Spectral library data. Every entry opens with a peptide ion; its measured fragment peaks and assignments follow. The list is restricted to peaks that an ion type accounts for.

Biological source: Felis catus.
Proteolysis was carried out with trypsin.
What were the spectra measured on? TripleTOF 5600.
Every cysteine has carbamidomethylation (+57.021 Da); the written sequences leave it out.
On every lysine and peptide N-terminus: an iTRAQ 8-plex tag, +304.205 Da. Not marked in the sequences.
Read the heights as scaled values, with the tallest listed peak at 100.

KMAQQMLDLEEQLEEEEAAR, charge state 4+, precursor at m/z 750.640
158.095 = 34 "y1-NH3";
175.119 = 97 "y1";
305.211 = 100 "whole tag";
704.326 = 59 "y6";
737.503 = 53 "b1";
777.930 = 84 "b8++";
833.369 = 64 "y7";
868.544 = 32 "b2";
946.449 = 32 "y8";
1067.649 = 36 "b4";
1195.696 = 61 "b5";
1326.774 = 43 "b6"
Match confidence: confident

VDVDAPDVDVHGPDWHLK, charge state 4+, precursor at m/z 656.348
110.073 = 57 "imm. H";
159.092 = 11 "imm. W";
185.092 = 9 "PD-CO internal";
187.110 = 14 "DV-CO internal";
195.089 = 11 "HG internal";
213.088 = 36 "PD internal";
215.104 = 15 "DV internal";
237.135 = 6 "VH internal";
251.152 = 6 "HL internal";
305.212 = 20 "whole tag";
312.155 = 5 "PDV internal";
324.147 = 12 "WH internal";
330.128 = 10 "DVD internal";
376.291 = 6 "a1";
404.280 = 37 "b1";
427.184 = 38 "PDVD internal";
444.272 = 5 "y4++";
451.317 = 60 "y1";
519.305 = 100 "b2";
564.404 = 36 "y2";
618.383 = 9 "b3";
701.462 = 13 "y3";
733.399 = 78 "b4";
804.448 = 23 "b5";
1016.528 = 8 "b7";
1099.635 = 5 "y6";
1156.626 = 9 "y7";
1230.639 = 7 "b9";
1293.690 = 10 "y8"
Match confidence: confident

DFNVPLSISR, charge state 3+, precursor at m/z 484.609
112.088 = 4 "imm. R-NH3";
158.093 = 11 "y1-NH3";
173.129 = 11 "LS-CO internal";
175.118 = 22 "y1";
201.124 = 8 "LS internal";
245.125 = 16 "y2-NH3";
262.118 = 7 "FN internal";
262.150 = 5 "y2";
280.164 = 10 "PLS-H2O internal";
298.177 = 19 "PLS internal";
305.212 = 8 "whole tag";
420.237 = 100 "b1";
445.242 = 4 "y4-NH3";
462.269 = 31 "y4";
539.307 = 14 "a2";
567.305 = 29 "b2";
575.348 = 31 "y5";
653.347 = 7 "a3";
655.378 = 8 "y6-NH3";
672.400 = 72 "y6";
681.348 = 73 "b3"
Match confidence: confident

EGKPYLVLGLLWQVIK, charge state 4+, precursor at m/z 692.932
159.091 = 89 "imm. W";
261.124 = 9 "PY internal";
374.209 = 8 "PYL internal";
434.259 = 15 "b1";
451.312 = 83 "y1";
473.276 = 9 "PYLV internal";
564.396 = 98 "y2";
648.896 = 48 "b6++";
663.471 = 29 "y3";
774.485 = 11 "b9-H2O++";
791.540 = 11 "y4";
840.024 = 21 "b10++";
923.582 = 11 "b3";
977.609 = 13 "y5";
1183.696 = 28 "b5";
1395.839 = 75 "b7";
1508.957 = 18 "b8";
1565.951 = 100 "b9";
1792.123 = 22 "b11"
Match confidence: confident

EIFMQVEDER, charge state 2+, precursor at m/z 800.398
158.093 = 9 "y1-NH3";
175.120 = 40 "y1";
304.163 = 100 "y2";
305.214 = 12 "whole tag";
406.263 = 11 "a1";
419.187 = 8 "y3";
434.255 = 65 "b1";
547.337 = 21 "b2";
694.417 = 12 "b3";
758.341 = 7 "y6-NH3";
775.363 = 7 "y6";
825.450 = 10 "b4";
906.396 = 9 "y7";
953.505 = 12 "b5";
1053.460 = 30 "y8";
1166.562 = 9 "y9"
Match confidence: confident

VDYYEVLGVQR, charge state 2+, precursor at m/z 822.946
136.078 = 7 "imm. Y";
175.121 = 15 "y1";
286.152 = 5 "y2-NH3";
305.211 = 9 "whole tag";
376.284 = 4 "a1";
404.281 = 21 "b1";
456.174 = 3 "YYE internal";
459.270 = 5 "y4";
519.305 = 26 "b2";
572.345 = 4 "y5";
671.408 = 7 "y6";
800.448 = 3 "y7";
963.532 = 7 "y8";
974.475 = 7 "b5";
1073.538 = 4 "b6";
1126.603 = 23 "y9";
1241.597 = 18 "y10";
1243.633 = 4 "b8";
1644.881 = 100 "parent"
Match confidence: confident